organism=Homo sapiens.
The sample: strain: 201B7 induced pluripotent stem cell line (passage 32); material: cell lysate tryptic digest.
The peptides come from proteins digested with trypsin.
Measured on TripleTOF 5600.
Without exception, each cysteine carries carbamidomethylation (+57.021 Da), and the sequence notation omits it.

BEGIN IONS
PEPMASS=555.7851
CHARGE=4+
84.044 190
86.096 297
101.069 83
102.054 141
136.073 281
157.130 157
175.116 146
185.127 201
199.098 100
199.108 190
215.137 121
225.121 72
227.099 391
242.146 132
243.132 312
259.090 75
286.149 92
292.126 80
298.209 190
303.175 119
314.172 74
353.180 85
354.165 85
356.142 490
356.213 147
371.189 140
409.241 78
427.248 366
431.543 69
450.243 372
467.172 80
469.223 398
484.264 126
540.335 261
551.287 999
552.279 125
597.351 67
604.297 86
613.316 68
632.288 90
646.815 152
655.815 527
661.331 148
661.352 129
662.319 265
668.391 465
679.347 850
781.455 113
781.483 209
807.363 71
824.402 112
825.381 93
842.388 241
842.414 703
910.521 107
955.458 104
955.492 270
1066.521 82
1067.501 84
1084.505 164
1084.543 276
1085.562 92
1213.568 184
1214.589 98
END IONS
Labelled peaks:
84.044 → imm. E-H2O
86.096 → imm. L/I
101.069 → imm. Q
102.054 → imm. E
136.073 → imm. Y
157.130 → a2
175.116 → y1
185.127 → b2
215.137 → int(LE-CO)
225.121 → int(LE-H2O)
227.099 → int(EP)
242.146 → int(LQ)
243.132 → int(LE)
259.090 → int(EE)
286.149 → y2-NH3
292.126 → int(YQ)
298.209 → b3
303.175 → y2
353.180 → int(ELQ-H2O)
356.142 → int(EPE)
356.213 → int(LLE)
371.189 → int(ELQ)
409.241 → b4-H2O
427.248 → b4
450.243 → y3
469.223 → int(LEPE)
540.335 → b5
551.287 → y4
632.288 → int(PEELY)
646.815 → y10-H2O 2+
655.815 → y10 2+
661.331 → y5-H2O
662.319 → y5-NH3
668.391 → b6
679.347 → y5
781.483 → b7
824.402 → y6-H2O
825.381 → y6-NH3
842.414 → y6
910.521 → b8
955.492 → y7
1066.521 → y8-H2O
1067.501 → y8-NH3
1084.543 → y8
1213.568 → y9
Match: ALLELQLEPEELYQTFQR
Certainty: secure
Formula: C101H158N24O32
Calculated mass: 2219.1474 Da
Mass error: -16.2 ppm
Cleavages seen: 16 of 17
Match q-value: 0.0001
Order not shown by the fragments: A1-L2